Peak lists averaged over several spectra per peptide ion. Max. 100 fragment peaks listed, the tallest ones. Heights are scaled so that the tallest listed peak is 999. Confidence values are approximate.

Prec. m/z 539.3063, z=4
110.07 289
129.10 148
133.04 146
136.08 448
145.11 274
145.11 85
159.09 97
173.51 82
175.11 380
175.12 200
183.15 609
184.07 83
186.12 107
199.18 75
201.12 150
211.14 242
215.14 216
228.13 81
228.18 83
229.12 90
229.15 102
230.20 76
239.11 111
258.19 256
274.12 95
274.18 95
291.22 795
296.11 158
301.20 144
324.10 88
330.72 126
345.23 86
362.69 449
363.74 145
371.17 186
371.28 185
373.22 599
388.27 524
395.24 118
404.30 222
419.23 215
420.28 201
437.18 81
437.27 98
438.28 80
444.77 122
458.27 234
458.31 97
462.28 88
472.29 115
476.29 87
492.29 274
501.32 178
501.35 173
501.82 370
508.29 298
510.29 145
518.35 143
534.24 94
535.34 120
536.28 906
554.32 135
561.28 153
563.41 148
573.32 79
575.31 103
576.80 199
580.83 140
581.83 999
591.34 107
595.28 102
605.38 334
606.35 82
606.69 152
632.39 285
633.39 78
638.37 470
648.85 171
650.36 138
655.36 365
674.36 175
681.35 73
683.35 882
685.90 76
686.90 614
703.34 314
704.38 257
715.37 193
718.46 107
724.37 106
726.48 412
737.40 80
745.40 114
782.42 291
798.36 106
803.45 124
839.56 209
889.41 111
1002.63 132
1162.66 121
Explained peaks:
y1 +K[iTRAQ4plex]: 291.22
y2 +K[iTRAQ4plex]: 563.41
y3 +Y: 726.48
y3++: 363.74
y4 +I: 839.56
y4++: 420.28
y5 +Y: 1002.63
y5++: 501.82
y6 +C[Carbamidomethyl]: 1162.66
y6++: 581.83
y7++ +L: 638.37
y8++ +P: 686.90
y8+++: 458.27
b1 +[iTRAQ4plex]-I: 258.19
b2 +D: 373.22
b3 +Y: 536.28
b4 +F: 683.35
b5 +V: 782.42
y6-NH3++: 573.32
a1: 230.20
a2: 345.23
a3: 508.29
a4: 655.36
int(PL-CO): 183.15
int(PL): 211.14
int(LC[Carbamidomethyl]): 274.12
int(C[Carbamidomethyl]Y-CO): 296.11
int(C[Carbamidomethyl]Y): 324.10
int(PLC[Carbamidomethyl]): 371.17
int(LC[Carbamidomethyl]Y): 437.18
int(PLC[Carbamidomethyl]Y): 534.24
C(cam) immonium: 133.04
Y immonium: 136.08
whole tag: 145.11
Possible sequences:
1) [iTRAQ4plex]-IDYFVPLC[Carbamidomethyl]YIYK[iTRAQ4plex]K[iTRAQ4plex] - 99%
Modified residues: an iTRAQ 4-plex tag on the N-terminus, carbamidomethylation on C8, an iTRAQ 4-plex tag on K12 and an iTRAQ 4-plex tag on K13; Formula: C97[13C]9H160N19[15N]3O23S; Calculated mass: 2153.1960 Da; Bonds covered: 12 of 12; Residues the ladder does not order: none

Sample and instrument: Sample source (organism): Plasmodium falciparum. The method of fragmentation was HCD.